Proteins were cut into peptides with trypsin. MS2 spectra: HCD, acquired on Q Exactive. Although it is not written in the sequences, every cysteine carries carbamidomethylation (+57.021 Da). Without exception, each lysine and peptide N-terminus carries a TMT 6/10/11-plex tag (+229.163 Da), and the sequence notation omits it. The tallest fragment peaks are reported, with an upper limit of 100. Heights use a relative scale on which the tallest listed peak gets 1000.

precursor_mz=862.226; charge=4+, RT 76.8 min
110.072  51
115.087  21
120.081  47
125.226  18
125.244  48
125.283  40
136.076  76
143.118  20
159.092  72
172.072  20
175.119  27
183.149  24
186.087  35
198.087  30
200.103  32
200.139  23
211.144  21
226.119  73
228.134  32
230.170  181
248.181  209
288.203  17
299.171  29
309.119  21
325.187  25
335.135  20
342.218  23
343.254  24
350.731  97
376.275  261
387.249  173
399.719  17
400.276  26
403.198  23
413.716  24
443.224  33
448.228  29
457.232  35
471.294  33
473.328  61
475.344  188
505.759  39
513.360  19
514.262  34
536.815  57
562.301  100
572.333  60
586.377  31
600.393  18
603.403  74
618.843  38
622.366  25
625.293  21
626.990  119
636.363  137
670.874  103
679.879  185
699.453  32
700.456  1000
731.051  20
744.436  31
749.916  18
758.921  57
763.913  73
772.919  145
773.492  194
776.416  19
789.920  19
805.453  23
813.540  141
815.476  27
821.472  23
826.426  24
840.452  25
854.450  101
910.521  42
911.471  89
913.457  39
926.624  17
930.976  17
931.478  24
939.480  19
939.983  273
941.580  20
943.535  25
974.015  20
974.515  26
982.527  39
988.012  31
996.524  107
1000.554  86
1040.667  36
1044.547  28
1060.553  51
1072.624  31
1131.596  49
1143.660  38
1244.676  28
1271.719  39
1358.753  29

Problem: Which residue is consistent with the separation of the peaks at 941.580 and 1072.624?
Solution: The peaks are 131.044 apart, matching methionine (M) with residue mass 131.040.

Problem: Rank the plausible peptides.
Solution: AKDPAMAQSWYNGIQAGSANLLPQVK
Estimated confidence: secure, 99%
Lower-ranked matches: none close

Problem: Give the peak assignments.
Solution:
- y4, 700.46
- b13++, 939.98
- y1, 376.28
- b3, 773.49
- y2, 475.34
- b9++, 679.88
- intact tag, 230.17
- b3++, 387.25
- b10++, 772.92
- y5, 813.54
- b8++, 636.36
- b14++, 996.52
- b9-H2O++, 670.87
- b11++, 854.45
- y4++, 350.73
- b12++, 911.47
- imm. Y, 136.08
- y3, 603.40
- PQ internal, 226.12
- b10-H2O++, 763.91
- imm. W, 159.09
- b7++, 572.33
- b6++, 536.82
- b15++, 1060.55
- b8, 1271.72
- b7, 1143.66
- y7, 1040.67
- AN internal, 186.09
- b5++, 471.29
- AQ internal, 200.10
- NL internal, 228.13
- y3-NH3, 586.38
- b14-NH3++, 988.01
- b6, 1072.62
- b9, 1358.75
- GIQ internal, 299.17
- PQV internal, 325.19
- LP-CO internal, 183.15
- b13-NH3++, 931.48
- y4-NH3++, 342.22
- NL-CO internal, 200.14
- LP internal, 211.14
- YNG internal, 335.14
- b5, 941.58
- NG internal, 172.07
- b13-H2O++, 930.98
- y6, 926.62

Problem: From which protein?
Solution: Syntrophin alpha 1 (SNTA1, A0A8C4YXU1), residues 239 to 264.

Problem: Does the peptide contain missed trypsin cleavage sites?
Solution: The enzyme failed to cut after K2, giving a count of 1.